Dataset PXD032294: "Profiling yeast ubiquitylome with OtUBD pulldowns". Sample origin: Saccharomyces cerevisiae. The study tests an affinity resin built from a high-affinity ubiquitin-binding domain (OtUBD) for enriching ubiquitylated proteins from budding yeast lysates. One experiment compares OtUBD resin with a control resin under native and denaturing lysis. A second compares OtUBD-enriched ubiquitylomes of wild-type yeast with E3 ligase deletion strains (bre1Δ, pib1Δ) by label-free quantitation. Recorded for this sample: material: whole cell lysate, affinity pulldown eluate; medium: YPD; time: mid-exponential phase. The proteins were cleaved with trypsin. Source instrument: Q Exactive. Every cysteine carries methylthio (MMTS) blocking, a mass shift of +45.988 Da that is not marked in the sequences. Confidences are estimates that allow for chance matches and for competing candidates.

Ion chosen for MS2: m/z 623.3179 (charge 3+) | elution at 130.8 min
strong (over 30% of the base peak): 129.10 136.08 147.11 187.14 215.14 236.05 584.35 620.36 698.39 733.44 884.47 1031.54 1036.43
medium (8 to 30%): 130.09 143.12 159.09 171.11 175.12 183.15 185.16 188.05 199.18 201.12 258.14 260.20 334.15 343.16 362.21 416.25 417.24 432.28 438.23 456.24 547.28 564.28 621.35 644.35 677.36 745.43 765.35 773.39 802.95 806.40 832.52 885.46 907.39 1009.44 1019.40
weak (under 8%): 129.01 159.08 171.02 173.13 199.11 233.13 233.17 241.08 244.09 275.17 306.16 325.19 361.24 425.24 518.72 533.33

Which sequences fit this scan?
#1 NCYRPLNEVLSTATLK	confident, 99%

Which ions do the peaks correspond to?
y1-H2O	129.10
y1-NH3	130.09
Imm-Y	136.08
y1	147.11
a2	236.05
y2	260.20
int PLN	325.19
int NEV	343.16
y3	361.24
y4	432.28
int LNEV	456.24
b8^2+	518.72
y5	533.33
y6	620.36
y7	733.44
y14^2+	802.95
y8	832.52
b7	907.39
b8-NH3	1019.40
b8	1036.43

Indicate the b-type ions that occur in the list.
b7 and b8.

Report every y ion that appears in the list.
y1, y2, y3, y4, y5, y6, y7, y8 and y14.

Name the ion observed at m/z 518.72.
m/z 518.72 represents b8^2+, namely the first 8 residues (NCYRPLNE), charge 2+.

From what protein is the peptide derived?
DNA damage tolerance protein RHC31 (AOS1, Q06624), residues 216 to 231.